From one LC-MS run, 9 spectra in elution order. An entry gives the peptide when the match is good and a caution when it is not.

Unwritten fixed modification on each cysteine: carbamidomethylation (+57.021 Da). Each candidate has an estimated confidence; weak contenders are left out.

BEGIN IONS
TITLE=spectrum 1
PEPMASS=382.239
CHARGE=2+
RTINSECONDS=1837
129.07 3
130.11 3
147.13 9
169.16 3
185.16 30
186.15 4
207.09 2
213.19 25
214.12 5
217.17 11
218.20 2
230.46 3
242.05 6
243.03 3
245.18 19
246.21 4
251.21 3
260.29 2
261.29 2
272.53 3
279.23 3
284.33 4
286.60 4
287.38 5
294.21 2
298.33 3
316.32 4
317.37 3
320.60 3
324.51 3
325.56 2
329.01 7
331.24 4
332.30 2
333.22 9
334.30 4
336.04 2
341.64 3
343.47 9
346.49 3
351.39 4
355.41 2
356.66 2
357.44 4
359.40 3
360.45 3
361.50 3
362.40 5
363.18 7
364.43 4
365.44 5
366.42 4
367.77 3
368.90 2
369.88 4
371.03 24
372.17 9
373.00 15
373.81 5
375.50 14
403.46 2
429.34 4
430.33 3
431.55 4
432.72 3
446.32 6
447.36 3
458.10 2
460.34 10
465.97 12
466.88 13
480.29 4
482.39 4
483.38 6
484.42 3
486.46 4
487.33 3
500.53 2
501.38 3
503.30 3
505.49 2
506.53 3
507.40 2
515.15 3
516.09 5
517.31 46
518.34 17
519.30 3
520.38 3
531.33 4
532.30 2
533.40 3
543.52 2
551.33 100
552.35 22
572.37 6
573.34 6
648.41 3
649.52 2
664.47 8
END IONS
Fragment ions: {"147.13": "y1", "333.22": "y3", "480.29": "y4"}
Best candidate: LGIFSVK
How sure: favoured, 75%
Competing matches: none close

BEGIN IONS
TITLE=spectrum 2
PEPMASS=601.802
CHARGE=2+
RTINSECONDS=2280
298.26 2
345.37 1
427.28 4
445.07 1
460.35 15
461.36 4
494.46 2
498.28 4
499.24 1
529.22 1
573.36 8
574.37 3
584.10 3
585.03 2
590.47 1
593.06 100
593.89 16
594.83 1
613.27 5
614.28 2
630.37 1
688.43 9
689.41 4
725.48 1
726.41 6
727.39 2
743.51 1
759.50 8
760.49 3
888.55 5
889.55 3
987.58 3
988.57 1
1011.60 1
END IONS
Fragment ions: {"573.36": "b5", "574.37": "b5+i", "593.06": "parent-H2O^2", "613.27": "y4-NH3", "614.28": "y4-NH3+i", "888.55": "y6", "889.55": "y6+i"}
Best candidate: DAQEEWRLR
How sure: probable, 90%
Competing matches: none close

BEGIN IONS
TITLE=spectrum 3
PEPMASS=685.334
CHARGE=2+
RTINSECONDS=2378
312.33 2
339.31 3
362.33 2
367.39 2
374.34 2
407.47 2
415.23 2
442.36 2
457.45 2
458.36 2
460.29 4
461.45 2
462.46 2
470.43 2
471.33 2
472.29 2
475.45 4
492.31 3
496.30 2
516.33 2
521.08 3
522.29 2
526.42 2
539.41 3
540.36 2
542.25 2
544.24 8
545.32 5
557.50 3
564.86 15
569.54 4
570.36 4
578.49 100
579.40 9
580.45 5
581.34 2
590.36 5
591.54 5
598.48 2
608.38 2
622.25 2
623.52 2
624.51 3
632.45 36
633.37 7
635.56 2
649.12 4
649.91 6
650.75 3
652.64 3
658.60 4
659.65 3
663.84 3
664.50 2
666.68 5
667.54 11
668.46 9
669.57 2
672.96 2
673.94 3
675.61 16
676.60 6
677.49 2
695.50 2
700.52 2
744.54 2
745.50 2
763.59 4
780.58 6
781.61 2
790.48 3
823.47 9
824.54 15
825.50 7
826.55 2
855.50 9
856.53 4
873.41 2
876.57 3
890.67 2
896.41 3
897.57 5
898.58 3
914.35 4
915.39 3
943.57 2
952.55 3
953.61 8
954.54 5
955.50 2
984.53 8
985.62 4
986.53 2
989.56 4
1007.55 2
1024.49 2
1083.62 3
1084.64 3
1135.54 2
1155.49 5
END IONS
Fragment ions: {"312.33": "b3", "578.49": "y10^2", "590.36": "b5", "763.59": "y7-NH3", "780.58": "y7", "781.61": "y7+i", "790.48": "b7", "953.61": "b8", "954.54": "b8+i"}
Best candidate: VDPDYTVYAQAK
How sure: secure, 99%
Competing matches: none close

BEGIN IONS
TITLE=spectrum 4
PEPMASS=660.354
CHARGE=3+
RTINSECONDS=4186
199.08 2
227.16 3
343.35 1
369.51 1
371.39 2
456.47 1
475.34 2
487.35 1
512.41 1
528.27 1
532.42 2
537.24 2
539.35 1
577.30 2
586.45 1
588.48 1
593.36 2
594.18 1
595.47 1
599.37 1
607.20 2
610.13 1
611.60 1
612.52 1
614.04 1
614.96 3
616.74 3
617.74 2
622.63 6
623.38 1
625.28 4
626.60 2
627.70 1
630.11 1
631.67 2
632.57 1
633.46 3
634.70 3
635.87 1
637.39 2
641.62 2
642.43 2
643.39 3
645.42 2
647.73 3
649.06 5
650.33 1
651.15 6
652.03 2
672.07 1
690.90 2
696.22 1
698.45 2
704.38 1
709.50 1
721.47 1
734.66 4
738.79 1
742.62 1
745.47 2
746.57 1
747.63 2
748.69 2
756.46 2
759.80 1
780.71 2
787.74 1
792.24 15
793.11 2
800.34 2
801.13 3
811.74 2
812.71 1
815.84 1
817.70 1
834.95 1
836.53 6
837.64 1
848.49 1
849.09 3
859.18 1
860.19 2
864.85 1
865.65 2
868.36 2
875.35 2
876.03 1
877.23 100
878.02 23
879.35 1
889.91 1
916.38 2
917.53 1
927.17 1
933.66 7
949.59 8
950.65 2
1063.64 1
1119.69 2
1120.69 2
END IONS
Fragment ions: {"227.16": "b2", "734.66": "y13^2", "792.24": "y14^2", "877.23": "y16^2", "933.66": "y17^2"}
Best candidate: IIGLDSGFIPSVQDFDKK
How sure: secure, 99%
Competing matches: none close

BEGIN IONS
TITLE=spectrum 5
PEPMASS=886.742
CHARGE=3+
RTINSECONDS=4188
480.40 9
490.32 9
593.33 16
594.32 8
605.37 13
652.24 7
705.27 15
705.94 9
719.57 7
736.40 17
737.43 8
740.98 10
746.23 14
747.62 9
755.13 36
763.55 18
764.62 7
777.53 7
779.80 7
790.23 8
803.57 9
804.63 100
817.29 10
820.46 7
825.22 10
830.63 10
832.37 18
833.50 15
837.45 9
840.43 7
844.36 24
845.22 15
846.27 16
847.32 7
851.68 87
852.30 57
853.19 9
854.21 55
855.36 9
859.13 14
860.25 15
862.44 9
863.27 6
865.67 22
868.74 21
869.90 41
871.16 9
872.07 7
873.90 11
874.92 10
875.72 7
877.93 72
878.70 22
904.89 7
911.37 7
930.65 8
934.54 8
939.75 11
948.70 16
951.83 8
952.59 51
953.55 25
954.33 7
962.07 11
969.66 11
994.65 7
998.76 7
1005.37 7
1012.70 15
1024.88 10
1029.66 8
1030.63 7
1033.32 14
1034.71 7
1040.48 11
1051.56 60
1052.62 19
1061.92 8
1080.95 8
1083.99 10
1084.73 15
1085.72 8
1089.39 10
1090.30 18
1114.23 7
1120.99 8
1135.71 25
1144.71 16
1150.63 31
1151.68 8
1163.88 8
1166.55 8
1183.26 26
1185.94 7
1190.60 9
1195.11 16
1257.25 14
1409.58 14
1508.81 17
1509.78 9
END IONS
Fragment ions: {"480.40": "b4", "490.32": "y4", "593.33": "b5", "594.32": "b5+i", "605.37": "y5", "736.40": "y6", "737.43": "y6+i", "755.13": "b15^2", "763.55": "b7", "764.62": "b7+i", "804.63": "b16^2", "820.46": "b8", "851.68": "y7", "854.21": "b17^2", "934.54": "y8-H2O", "948.70": "y18^2", "952.59": "y8", "953.55": "y8+i", "962.07": "b19^2", "1005.37": "y19^2", "1051.56": "y9", "1052.62": "y9+i", "1090.30": "y21^2", "1135.71": "b22^2", "1150.63": "y10", "1151.68": "y10+i", "1163.88": "y22^2", "1166.55": "b11", "1409.58": "b14", "1508.81": "b15", "1509.78": "b15+i"}
Best candidate: NFAM[+15.9949]IGLGCGEGGEVVVTDMDTIEK
How sure: secure, 99%
Competing matches: none close

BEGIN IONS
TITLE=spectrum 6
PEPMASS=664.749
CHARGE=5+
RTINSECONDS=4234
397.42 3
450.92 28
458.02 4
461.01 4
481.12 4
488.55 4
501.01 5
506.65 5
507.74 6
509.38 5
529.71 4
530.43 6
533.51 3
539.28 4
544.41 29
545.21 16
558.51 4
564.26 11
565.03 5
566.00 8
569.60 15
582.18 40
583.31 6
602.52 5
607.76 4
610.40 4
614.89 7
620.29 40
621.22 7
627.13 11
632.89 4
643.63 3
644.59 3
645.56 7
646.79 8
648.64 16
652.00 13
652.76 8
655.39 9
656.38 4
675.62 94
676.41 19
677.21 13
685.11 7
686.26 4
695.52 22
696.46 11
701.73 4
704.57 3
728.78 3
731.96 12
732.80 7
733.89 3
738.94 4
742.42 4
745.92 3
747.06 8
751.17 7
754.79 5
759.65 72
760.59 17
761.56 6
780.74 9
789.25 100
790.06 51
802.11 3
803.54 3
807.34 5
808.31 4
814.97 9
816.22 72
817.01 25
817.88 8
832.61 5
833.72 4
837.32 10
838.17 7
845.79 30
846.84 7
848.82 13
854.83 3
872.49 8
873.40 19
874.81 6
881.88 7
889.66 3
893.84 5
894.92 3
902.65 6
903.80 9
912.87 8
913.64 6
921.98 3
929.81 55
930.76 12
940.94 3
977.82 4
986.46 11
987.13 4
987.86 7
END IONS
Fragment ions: {"397.42": "b4", "569.60": "y9^2", "582.18": "b6", "583.31": "b6+i", "627.13": "y10^2", "675.62": "y11^2", "695.52": "y5 or b7", "731.96": "y12^2", "759.65": "b16^2", "789.25": "y13^2", "816.22": "b17^2", "832.61": "y6", "845.79": "y14^2", "903.80": "y7", "929.81": "b19^2"}
Best candidate: IPADQGIAGHVATTGQILNIPDAYAHPLFYR
How sure: secure, 98%
Competing matches: none close

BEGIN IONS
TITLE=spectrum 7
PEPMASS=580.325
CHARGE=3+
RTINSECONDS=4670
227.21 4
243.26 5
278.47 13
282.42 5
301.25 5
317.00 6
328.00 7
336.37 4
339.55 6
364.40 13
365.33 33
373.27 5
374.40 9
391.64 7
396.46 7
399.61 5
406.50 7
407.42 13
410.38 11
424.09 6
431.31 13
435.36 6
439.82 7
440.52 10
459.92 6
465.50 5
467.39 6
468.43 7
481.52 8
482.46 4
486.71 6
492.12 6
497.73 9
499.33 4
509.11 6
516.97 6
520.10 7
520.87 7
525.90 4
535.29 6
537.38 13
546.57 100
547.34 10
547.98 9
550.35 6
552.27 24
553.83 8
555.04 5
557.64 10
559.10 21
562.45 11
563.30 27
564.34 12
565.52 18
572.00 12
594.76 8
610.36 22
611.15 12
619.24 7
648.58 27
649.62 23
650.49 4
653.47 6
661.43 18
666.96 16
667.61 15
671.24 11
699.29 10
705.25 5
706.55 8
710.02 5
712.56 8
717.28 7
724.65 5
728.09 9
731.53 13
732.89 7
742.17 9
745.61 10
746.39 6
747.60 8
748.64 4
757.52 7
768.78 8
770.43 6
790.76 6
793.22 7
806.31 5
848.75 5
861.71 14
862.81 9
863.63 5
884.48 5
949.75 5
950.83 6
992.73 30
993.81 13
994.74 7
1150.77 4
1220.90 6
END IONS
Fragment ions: {"278.47": "y2", "374.40": "y7^2", "407.42": "y3", "546.57": "b11^2", "562.45": "b6-H2O", "648.58": "y6", "666.96": "b14^2", "671.24": "y13-H2O^2", "731.53": "b15^2", "747.60": "y7", "748.64": "y7+i", "790.76": "b8", "861.71": "b9", "862.81": "b9+i", "949.75": "y9", "992.73": "b10", "993.81": "b10+i"}
Best candidate: LPIGAQPLAMVAGLEMK
How sure: probable, 90%
Competing matches: none close

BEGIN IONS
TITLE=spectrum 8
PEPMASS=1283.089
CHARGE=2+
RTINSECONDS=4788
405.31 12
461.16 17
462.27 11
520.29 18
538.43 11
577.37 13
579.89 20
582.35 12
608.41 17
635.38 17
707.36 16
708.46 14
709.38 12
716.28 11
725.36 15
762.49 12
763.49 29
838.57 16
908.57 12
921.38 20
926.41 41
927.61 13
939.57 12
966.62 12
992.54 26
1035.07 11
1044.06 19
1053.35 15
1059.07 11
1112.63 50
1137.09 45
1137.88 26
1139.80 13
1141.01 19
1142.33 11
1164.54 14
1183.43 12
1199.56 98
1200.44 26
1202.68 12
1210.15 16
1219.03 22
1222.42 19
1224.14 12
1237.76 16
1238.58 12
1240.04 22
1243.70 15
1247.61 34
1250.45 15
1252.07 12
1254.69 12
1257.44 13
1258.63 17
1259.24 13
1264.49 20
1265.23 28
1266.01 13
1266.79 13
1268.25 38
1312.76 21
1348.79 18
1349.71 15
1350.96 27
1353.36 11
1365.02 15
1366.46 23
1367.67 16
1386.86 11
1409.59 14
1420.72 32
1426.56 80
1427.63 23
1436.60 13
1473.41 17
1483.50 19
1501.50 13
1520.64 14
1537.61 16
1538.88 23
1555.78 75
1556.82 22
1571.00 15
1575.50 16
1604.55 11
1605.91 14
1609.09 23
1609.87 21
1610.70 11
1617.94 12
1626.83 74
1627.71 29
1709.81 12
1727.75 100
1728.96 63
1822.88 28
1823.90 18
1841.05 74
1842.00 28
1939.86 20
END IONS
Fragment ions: {"405.31": "y3", "461.16": "b3-H2O", "520.29": "y4", "608.41": "b4-H2O", "635.38": "y5", "707.36": "b5-H2O", "725.36": "b5", "763.49": "y6", "838.57": "b6", "921.38": "b7-H2O or y15^2", "926.41": "y7", "927.61": "y7+i", "939.57": "b7", "992.54": "b8-H2O", "1044.06": "y17^2", "1112.63": "y8", "1137.09": "y18^2", "1199.56": "y9", "1200.44": "y9+i", "1312.76": "y10", "1348.79": "b11-H2O", "1426.56": "y11", "1427.63": "y11+i", "1555.78": "y12", "1556.82": "y12+i", "1626.83": "y13", "1627.71": "y13+i", "1709.81": "y14-H2O", "1727.75": "y14", "1822.88": "y15-H2O", "1823.90": "y15-H2O+i", "1841.05": "y15", "1842.00": "y15+i", "1939.86": "y16"}
Best candidate: EYWFVLTAENLSWYKDDEEK
How sure: secure, 99%
Competing matches: none close

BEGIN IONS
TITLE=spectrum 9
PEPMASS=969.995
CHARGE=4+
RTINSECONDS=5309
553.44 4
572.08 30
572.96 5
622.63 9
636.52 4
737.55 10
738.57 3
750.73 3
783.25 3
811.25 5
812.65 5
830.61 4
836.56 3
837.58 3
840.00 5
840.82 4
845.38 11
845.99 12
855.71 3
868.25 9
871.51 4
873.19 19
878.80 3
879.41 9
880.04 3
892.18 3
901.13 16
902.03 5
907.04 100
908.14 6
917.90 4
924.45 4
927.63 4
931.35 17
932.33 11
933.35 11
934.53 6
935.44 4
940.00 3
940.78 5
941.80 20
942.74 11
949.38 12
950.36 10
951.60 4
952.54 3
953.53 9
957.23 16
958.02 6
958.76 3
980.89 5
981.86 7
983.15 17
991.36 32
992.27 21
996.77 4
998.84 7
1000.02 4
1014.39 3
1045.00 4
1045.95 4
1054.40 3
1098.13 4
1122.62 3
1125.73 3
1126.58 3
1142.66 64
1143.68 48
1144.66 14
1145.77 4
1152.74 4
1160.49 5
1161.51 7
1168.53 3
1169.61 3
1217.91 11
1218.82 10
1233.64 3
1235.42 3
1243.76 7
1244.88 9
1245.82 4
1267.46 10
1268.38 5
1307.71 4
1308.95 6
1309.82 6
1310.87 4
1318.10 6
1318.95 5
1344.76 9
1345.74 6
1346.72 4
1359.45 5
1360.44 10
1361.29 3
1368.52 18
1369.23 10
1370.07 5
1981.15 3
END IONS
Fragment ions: {"572.08": "y10^2", "622.63": "y11^2", "830.61": "y7", "868.25": "b14^2", "941.80": "b15^2", "949.38": "y17^2", "991.36": "b16^2", "1142.66": "y10", "1143.68": "y10+i", "1217.91": "b20^2", "1243.76": "y11", "1267.46": "b21^2", "1344.76": "y12", "1345.74": "y12+i", "1368.52": "b23^2", "1981.15": "b16"}
Best candidate: ELKQENIINFFEDNFVPEINVTTPSQNEVLEVK
How sure: probable, 90%
Competing matches: none close

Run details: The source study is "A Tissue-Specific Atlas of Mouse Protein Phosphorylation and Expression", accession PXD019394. Sample from Mus musculus. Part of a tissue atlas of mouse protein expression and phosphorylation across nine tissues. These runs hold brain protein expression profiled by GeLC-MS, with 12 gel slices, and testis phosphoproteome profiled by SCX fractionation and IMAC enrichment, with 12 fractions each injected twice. The sample: run type: fraction series; material: brain; extract: whole proteome, in-gel tryptic digest; fraction: 5. For digestion, trypsin was used. MS2 spectra: CID, acquired on LTQ Orbitrap. The fragment scans are low resolution (about ±0.5 m/z).